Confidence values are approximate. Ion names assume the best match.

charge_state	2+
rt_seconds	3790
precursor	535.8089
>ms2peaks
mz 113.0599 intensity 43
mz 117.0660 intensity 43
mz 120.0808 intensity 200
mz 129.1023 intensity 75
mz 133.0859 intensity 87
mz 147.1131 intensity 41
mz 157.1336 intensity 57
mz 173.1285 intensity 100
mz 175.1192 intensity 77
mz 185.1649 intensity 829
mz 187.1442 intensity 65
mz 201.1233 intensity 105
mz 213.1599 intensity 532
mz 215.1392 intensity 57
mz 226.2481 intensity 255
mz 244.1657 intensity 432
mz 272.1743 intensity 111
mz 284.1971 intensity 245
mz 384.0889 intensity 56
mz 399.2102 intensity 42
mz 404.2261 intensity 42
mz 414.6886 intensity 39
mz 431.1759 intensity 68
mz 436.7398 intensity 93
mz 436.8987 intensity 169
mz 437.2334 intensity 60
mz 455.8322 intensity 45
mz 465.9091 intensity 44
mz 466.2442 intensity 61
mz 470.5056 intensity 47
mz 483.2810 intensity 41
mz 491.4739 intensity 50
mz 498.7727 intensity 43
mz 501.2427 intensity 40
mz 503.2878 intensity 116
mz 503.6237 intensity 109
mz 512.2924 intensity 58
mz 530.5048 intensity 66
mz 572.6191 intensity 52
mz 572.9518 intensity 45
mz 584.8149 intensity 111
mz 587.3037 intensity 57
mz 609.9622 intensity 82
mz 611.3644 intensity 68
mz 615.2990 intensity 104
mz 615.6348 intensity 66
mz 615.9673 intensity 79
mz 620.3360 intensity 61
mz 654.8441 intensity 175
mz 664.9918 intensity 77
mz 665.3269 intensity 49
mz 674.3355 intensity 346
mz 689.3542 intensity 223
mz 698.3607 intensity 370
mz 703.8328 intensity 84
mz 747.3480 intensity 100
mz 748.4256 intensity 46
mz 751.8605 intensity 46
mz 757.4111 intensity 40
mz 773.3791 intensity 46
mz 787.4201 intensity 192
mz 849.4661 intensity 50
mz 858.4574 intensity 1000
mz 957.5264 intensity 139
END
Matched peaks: y8 858.4574; a2 185.1649; b2 213.1599; y2 244.1657; y6 674.3355; b3 284.1971; y7 787.4201; y9 957.5264; internal-IS 201.1233; internal-IS-CO 173.1285; y1-H2O 129.1023; internal-SLDD 431.1759; y5 587.3037; y1 147.1131
Call: IVAISLDDPK (almost certain)
PTMs: none
Molecular formula: C48H83N11O16
Precursor error: +1.2 ppm
Matched intensity: 50%
Cleavages seen: 7 of 9
Measured neutral mass: 1069.603 Da
Stretches of unproven order: L6-D8

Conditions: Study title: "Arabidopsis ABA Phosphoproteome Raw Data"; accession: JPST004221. Organism: Arabidopsis thaliana. Conditions of this sample: strain: Col-0; genotype: wild type; material: shoot; treatment: abscisic acid (ABA); dose: 50 µM; time: 90 min; extract: phosphopeptide enrichment (HAMMOC). Peptides were generated by digestion with trypsin. The instrument was Q Exactive, and the fragmentation method was HCD.